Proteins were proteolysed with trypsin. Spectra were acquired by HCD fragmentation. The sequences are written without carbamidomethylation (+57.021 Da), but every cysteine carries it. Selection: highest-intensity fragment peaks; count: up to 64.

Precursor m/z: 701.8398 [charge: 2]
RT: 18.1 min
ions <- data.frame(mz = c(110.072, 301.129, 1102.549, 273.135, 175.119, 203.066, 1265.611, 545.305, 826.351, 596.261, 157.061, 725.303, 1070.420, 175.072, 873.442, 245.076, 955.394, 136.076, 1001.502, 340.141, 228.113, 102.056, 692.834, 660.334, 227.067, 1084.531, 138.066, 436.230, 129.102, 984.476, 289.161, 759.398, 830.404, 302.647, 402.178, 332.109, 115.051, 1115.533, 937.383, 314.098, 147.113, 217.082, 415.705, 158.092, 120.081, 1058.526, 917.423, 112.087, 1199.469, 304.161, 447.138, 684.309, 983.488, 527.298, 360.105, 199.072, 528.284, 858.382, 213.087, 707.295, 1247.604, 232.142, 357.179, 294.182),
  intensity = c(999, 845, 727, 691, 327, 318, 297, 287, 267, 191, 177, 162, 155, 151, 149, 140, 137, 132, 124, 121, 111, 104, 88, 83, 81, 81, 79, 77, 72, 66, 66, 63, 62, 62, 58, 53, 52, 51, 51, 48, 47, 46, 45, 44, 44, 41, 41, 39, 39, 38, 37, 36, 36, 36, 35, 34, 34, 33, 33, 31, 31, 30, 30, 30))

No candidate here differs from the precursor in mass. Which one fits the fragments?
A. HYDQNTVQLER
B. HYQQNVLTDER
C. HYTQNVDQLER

Option C, HYTQNVDQLER. Counting the matched b and y ions gives 7 for A, 6 for B and 12 for C.

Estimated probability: 0.99
Peak identities:
110.072  imm(H)
301.129  b2
1102.549  y9
273.135  a2
175.119  y1
1265.611  y10
545.305  y4
873.442  y7
136.076  imm(Y)
1001.502  y8
102.056  imm(E)
692.834  p-18(2+)
660.334  y5
1084.531  y9-18
984.476  y8-17
759.398  y6
402.178  b3
158.092  y1-17
112.087  imm(R-17)
304.161  y2
983.488  y8-18
527.298  y4-18
858.382  b7
1247.604  y10-18
357.179  int. DQL